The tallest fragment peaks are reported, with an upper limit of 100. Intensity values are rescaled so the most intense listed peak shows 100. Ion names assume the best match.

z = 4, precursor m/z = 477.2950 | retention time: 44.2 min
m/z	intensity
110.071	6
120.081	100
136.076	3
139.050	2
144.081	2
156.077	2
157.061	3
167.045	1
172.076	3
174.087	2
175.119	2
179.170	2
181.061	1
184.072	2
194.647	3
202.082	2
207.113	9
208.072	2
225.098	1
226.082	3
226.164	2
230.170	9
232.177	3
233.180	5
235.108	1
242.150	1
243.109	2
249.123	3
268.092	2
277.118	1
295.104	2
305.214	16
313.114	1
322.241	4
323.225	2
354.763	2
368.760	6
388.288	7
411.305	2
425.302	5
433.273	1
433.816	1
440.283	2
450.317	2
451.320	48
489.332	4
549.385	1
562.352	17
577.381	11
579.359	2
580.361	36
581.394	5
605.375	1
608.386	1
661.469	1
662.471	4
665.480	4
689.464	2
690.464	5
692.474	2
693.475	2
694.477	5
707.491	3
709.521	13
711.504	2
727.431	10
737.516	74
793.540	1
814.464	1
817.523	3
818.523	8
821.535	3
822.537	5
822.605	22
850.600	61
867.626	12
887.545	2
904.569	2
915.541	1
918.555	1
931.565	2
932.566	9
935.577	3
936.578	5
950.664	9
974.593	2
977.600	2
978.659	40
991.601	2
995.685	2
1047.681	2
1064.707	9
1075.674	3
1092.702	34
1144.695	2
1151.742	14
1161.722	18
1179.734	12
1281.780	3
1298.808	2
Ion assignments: y1 +K(+304.21) (451.320), y1 2+ (226.164), y2 +E (580.361), y3 +F (727.431), y4 +S (814.464), b1 +(+304.21)-K(+304.21) (737.516), b2 +I (850.600), b3 +Q (978.659), b4 +N (1092.702), b5 +S (1179.734), y2-H2O (562.352), b4-NH3 (1075.674), b5-H2O (1161.722), a1 (709.521), a2 (822.605), a3 (950.664), a4 (1064.707), a5 (1151.742), NS-CO internal (174.087), NS-H2O internal (184.072), NS internal (202.082), SF-CO internal (207.113), SF internal (235.108), IQ internal (242.150), QN internal (243.109), FE-CO internal (249.123), FE internal (277.118), Imm-F (120.081), intact tag (305.214)
Rank 1: (+304.21)-K(+304.21)IQNSFEK(+304.21) (99%)
Modifications: a TMTpro tag on the N-terminus, a TMTpro tag on K1 and a TMTpro tag on K8
Share of listed intensity explained: 72%
Backbone bonds with an ion: 7 of 7
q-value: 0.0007
Protein: Glycogen debranching enzyme (Agl, A6HVA9)
Position in protein: 1330-1337
Taxon: Rattus norvegicus
Neutral mass: 1905.151 Da
Order not fixed by the main ion series: none

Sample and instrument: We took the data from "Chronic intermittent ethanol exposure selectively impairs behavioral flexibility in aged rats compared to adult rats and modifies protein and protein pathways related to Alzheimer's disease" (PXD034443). The sample originates from Rattus norvegicus. Conditions of this sample: material: hippocampus; time: aged (70 weeks old at start); tmt mix: ethanol gavage and water gavage rats; fraction: 15. Proteolysis was carried out with trypsin. Analysis was carried out on Q Exactive HF.